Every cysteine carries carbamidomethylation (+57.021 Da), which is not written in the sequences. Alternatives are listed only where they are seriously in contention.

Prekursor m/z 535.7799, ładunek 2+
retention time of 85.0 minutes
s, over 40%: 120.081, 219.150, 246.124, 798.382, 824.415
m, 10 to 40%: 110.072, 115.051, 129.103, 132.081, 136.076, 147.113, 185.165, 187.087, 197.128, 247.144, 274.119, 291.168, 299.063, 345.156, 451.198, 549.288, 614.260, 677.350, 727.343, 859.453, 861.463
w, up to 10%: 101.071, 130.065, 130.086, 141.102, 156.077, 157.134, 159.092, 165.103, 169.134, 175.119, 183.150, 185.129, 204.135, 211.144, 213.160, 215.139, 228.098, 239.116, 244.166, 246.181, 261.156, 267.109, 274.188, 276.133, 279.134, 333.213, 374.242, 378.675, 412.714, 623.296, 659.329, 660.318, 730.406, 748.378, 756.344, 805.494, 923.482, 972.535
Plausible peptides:
* FVFQSESVK	0.99
Chemical formula: C50H75N11O15
Calculated monoisotopic mass: 1069.5444 Da
Bond coverage: 7 of 8
From protein: RanBD1 domain-containing protein (A0A8V0YW94)
Residues: 72-80
Species: Gallus gallus
Order taken from the database: S5-E6
Labelled peaks:
imm. F 120.081
a2 219.150
y7 824.415
y1-H2O 129.103
y1 147.113
y5 549.288
b2 247.144
y6 677.350
y1-NH3 130.086
y6-NH3 660.318
y8 923.482
y3 333.213
imm. Q 101.071
y2 246.181
y7(2+) 412.714

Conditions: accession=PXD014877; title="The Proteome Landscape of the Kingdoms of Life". Conditions of this sample: organism: Gallus gallus; fraction: high-pH fraction 7. Enzymatic digestion was performed using trypsin. Tandem mass spectra were obtained on Q Exactive by means of HCD fragmentation.